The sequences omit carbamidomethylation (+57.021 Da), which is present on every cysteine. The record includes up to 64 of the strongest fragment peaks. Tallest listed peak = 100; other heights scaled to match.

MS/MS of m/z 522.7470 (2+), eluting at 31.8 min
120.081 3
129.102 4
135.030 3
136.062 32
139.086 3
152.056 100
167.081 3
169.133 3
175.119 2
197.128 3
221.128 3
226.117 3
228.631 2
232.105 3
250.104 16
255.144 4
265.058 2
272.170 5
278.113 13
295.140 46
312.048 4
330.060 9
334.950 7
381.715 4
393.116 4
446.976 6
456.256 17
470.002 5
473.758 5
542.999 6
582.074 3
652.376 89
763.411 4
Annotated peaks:
- y1 +R, 175.12
- y2 +P, 272.17
- y4 +PS, 456.26
- y4++, 228.63
- y6 +PV, 652.38
- b2 +S(ph)P, 265.06
- b3 +Q, 393.12
- y2-NH3, 255.14
- y7-NH3, 763.41
- y7-H2O++, 381.72
- b2-H3PO4, 167.08
- b3-H3PO4, 295.14
- parent-H3PO4++, 473.76
- internal-PV-CO, 169.13
- internal-PV, 197.13
- internal-PQ, 226.12
Proposed peptide: S(ph)PQPVPSPR
Match confidence: near certain, 99%
Modifications: phosphorylation on S1; Elemental formula: C42H70N13O16P; Calculated mass: 1043.4801 Da; Bonds covered: 5 of 8; From protein: Histone acetyltransferase p300 (EP300, Q09472); Protein's organism: Homo sapiens; Neutral mass: 1043.479 Da; Order not fixed by the main ion series: S1-P2, P4-V5, P6-S7

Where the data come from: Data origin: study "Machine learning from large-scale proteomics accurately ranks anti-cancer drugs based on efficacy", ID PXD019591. Taxon: Homo sapiens. Conditions of this sample: material: cancer cell line. Digestion: trypsin. Tandem mass spectra were obtained on Q Exactive Plus.